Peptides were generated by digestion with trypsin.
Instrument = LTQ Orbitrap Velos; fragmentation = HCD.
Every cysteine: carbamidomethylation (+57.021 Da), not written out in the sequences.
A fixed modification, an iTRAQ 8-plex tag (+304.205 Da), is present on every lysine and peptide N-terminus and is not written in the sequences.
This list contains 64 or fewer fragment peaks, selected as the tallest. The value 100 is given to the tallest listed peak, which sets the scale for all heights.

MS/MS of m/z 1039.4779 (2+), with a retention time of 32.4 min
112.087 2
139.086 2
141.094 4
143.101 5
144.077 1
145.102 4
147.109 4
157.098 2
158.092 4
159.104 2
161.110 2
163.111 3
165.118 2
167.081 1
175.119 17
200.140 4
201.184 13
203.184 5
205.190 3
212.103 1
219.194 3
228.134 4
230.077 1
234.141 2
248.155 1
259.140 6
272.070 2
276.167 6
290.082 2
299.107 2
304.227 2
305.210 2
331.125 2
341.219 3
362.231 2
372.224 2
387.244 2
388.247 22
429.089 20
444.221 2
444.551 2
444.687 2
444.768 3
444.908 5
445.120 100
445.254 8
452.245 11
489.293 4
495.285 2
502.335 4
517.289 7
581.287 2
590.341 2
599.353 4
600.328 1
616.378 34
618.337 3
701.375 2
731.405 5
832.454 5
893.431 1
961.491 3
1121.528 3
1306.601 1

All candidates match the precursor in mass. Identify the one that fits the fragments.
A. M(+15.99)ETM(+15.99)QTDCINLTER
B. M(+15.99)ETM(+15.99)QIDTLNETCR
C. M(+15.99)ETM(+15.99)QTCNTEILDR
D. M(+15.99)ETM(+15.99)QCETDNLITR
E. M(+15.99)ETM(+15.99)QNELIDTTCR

Candidate D.

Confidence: 99%
Fragment ions: R-NH3 immonium 112.087; y1-NH3 158.092; y1 175.119; y2-NH3 259.140; y2 276.167; whole tag 305.210; internal TDN 331.125; internal NLI 341.219; y3-NH3 372.224; b1 452.245; y4 502.335; b2-CH4SO 517.289; b2 581.287; y5-NH3 599.353; y5 616.378; b3-CH4SO 618.337; y6 731.405; y7 832.454; b5-CH4SO 893.431; y8 961.491; y9 1121.528